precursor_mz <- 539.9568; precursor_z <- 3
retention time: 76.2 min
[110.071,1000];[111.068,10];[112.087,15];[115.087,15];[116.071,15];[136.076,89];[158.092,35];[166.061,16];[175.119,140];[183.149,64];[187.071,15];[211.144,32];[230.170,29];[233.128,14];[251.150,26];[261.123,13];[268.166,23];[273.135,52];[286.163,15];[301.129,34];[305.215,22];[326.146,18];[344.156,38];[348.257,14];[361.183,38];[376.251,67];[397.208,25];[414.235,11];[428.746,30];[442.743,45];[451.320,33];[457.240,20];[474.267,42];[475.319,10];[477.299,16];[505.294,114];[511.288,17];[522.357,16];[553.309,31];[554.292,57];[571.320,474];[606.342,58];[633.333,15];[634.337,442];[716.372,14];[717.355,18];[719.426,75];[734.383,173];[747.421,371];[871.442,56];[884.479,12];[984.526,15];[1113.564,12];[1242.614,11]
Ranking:
1) (+304.21)-AEELHYPLGER [firm]
Elemental formula: C66[13C]7H113N17[15N]2O22 | Theoretical neutral mass: 1616.8483 Da | Error: +0.2 ppm | Share of listed intensity explained: 94% | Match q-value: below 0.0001 | Species: Homo sapiens | Precursor neutral mass: 1616.849 Da
Peak labels: 110.071 = immonium H, 112.087 = immonium R-NH3, 136.076 = immonium Y, 158.092 = y1-NH3+, 175.119 = y1+, 183.149 = internal PL-CO, 187.071 = internal GE, 211.144 = internal PL, 233.128 = internal YP-CO, 251.150 = internal LH, 261.123 = internal YP, 268.166 = internal PLG, 273.135 = internal HY-CO, 286.163 = y5++, 301.129 = internal HY, 305.215 = intact tag, 344.156 = y3-NH3+, 348.257 = a1+, 361.183 = y3+, 376.251 = b1+, 397.208 = internal PLGE, 442.743 = b5++, 457.240 = y4-NH3+, 474.267 = y4+, 477.299 = a2+, 505.294 = b2+, 553.309 = y5-H2O+, 554.292 = y5-NH3+, 571.320 = y5+, 606.342 = a3+, 634.337 = b3+, 716.372 = y6-H2O+, 717.355 = y6-NH3+, 719.426 = a4+, 734.383 = y6+, 747.421 = b4+, 871.442 = y7+, 884.479 = b5+, 984.526 = y8+, 1113.564 = y9+, 1242.614 = y10+

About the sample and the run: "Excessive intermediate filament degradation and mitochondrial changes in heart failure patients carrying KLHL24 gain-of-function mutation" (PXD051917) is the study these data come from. Organism: Homo sapiens. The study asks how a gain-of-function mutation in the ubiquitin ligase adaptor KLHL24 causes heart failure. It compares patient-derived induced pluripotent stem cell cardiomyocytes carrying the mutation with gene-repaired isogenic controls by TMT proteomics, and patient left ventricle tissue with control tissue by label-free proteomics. Digestion enzyme: trypsin. The mass spectrometer used was Orbitrap Exploris 480, with HCD as the fragmentation method.